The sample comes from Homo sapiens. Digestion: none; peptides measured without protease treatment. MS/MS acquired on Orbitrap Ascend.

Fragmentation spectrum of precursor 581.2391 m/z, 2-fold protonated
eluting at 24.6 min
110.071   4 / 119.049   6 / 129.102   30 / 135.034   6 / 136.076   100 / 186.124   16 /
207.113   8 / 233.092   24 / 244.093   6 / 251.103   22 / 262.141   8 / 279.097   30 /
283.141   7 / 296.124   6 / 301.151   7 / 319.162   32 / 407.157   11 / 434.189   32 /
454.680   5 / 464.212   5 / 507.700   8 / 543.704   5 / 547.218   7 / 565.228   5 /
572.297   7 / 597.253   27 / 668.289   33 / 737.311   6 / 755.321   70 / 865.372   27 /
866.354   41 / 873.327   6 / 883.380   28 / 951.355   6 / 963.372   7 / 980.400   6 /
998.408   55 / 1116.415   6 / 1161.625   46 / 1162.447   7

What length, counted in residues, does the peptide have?
The peptide has 10 residues.

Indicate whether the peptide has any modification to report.
No modifications to list.

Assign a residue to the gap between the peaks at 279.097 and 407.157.
Observed difference: 128.060. Matching residue: glutamine (Q). Residue mass: 128.059.

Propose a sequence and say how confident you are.
1. YDQSAYDGKD	99%

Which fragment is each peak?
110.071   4 ? / 119.049   6 ? / 129.102   30 ? / 135.034   6 ? / 136.076   100 imm(Y) / 186.124   16 GK internal /
207.113   8 ? / 233.092   24 ? / 244.093   6 DQ internal / 251.103   22 a2 / 262.141   8 y2 / 279.097   30 b2 /
283.141   7 ? / 296.124   6 ? / 301.151   7 y3-H2O / 319.162   32 y3 / 407.157   11 b3 / 434.189   32 y4 /
454.680   5 ? / 464.212   5 YDGK internal / 507.700   8 ? / 543.704   5 ? / 547.218   7 b5-H2O / 565.228   5 b5 /
572.297   7 ? / 597.253   27 y5 / 668.289   33 y6 / 737.311   6 y7-H2O / 755.321   70 y7 / 865.372   27 y8-H2O /
866.354   41 y8-NH3 / 873.327   6 ? / 883.380   28 y8 / 951.355   6 ? / 963.372   7 ? / 980.400   6 y9-H2O /
998.408   55 y9 / 1116.415   6 ? / 1161.625   46 ? / 1162.447   7 ?

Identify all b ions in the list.
b2, b3 and b5.

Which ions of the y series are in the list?
y2, y3, y4, y5, y6, y7, y8 and y9.

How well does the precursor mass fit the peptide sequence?
m/z (calc) = 581.2384; error = +1.2 ppm.

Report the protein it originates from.
HLA class I histocompatibility antigen, C alpha chain (HLA-C, P10321), residues 137 to 146.